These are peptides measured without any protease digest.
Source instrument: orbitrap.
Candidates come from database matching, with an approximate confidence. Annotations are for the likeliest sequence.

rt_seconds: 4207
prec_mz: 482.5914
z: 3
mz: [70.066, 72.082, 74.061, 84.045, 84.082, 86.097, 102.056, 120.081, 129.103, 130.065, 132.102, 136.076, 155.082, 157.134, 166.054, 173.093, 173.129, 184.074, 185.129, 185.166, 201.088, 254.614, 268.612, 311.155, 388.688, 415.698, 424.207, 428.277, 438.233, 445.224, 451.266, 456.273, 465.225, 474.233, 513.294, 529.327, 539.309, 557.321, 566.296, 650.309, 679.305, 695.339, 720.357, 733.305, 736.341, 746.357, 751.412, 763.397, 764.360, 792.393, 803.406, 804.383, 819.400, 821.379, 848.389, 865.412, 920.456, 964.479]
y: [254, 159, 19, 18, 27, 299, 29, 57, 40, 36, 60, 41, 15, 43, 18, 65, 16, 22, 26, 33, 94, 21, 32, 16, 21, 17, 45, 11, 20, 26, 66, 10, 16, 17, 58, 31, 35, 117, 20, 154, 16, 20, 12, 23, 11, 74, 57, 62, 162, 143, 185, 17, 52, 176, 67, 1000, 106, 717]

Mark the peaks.
| m/z | ion |
|---|---|
| 132.102 | y1 |
| 451.266 | y3 |
| 566.296 | y4 |
| 695.339 | y5 |
| 792.393 | y6 |
| 445.224 | y7^2 |
| 456.273 | b3 |
| 557.321 | b4 |
| 539.309 | b4-H2O |
| 428.277 | a3 |
| 529.327 | a4 |
| 70.066 | immonium P |
| 74.061 | immonium T |
| 84.045 | immonium E-H2O |
| 86.097 | immonium L/I |
| 102.056 | immonium E |
| 136.076 | immonium Y |

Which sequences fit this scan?
RLWTPPEDYRL - secure